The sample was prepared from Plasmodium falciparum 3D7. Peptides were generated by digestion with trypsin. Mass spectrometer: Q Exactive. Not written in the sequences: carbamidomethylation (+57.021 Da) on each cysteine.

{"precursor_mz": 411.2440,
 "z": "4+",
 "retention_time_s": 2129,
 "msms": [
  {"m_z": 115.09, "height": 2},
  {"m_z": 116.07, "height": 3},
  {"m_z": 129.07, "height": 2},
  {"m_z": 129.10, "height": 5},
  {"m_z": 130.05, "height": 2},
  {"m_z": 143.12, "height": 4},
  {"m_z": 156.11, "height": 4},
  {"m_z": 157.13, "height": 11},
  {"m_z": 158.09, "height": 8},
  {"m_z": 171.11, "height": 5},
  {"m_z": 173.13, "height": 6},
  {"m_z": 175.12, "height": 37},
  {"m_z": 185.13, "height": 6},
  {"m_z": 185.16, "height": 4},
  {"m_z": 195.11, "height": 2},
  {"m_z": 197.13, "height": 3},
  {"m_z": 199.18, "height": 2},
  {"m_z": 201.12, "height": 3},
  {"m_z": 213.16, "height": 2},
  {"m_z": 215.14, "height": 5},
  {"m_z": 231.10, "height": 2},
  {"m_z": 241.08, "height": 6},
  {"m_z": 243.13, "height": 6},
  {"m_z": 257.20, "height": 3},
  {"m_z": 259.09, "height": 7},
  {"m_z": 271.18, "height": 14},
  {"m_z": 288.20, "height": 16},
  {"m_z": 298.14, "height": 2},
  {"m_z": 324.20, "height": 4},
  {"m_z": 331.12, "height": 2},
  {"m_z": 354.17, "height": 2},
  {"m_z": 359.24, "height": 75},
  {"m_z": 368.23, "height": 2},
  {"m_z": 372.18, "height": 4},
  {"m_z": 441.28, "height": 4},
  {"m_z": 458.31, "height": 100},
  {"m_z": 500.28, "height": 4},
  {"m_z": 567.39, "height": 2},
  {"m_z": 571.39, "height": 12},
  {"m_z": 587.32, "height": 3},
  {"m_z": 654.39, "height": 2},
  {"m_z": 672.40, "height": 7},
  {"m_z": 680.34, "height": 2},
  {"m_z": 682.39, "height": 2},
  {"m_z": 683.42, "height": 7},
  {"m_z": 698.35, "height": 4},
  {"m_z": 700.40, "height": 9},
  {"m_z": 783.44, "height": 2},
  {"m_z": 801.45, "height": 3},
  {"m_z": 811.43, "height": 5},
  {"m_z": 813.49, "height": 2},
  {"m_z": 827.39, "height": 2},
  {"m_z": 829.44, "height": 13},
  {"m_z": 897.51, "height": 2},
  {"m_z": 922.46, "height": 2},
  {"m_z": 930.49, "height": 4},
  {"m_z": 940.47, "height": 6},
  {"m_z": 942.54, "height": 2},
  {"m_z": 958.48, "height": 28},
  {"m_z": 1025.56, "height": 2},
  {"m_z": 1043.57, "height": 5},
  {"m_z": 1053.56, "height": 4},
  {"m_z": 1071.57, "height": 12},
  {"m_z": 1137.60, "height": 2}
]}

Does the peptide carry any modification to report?
No reportable modification.

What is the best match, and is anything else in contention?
{"KKQDSLEELIVAIR": "99%"}

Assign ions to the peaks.
175.12 -> y1; 288.20 -> y2; 359.24 -> y3; 458.31 -> y4; 571.39 -> y5; 257.20 -> b2; 129.10 -> b2++; 500.28 -> b4; 587.32 -> b5; 700.40 -> b6; 829.44 -> b7; 958.48 -> b8; 1071.57 -> b9; 158.09 -> y1-NH3; 271.18 -> y2-NH3; 441.28 -> y4-NH3; 368.23 -> b3-NH3; 682.39 -> b6-H2O; 811.43 -> b7-H2O; 940.47 -> b8-H2O; 1053.56 -> b9-H2O; 672.40 -> a6; 801.45 -> a7; 930.49 -> a8; 1043.57 -> a9; 143.12 -> internal VA-CO; 157.13 -> internal AI-CO; 171.11 -> internal VA; 173.13 -> internal SL-CO; 185.13 -> internal AI; 185.16 -> internal IV-CO; 201.12 -> internal SL; 213.16 -> internal IV; 215.14 -> internal LE-CO; 231.10 -> internal EE-CO; 241.08 -> internal EE-H2O; 243.13 -> internal LE; 259.09 -> internal EE; 331.12 -> internal QDS; 354.17 -> internal LEE-H2O; 372.18 -> internal LEE

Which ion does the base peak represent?
m/z 458.31 corresponds to y4, i.e. the last 4 residues (VAIR), charge 1+.

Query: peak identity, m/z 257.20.
The peak at m/z 257.20 is the ion b2, which here means the first 2 residues (KK), charge 1+.

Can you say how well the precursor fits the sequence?
The expected m/z is 411.2438, making the error +0.5 ppm.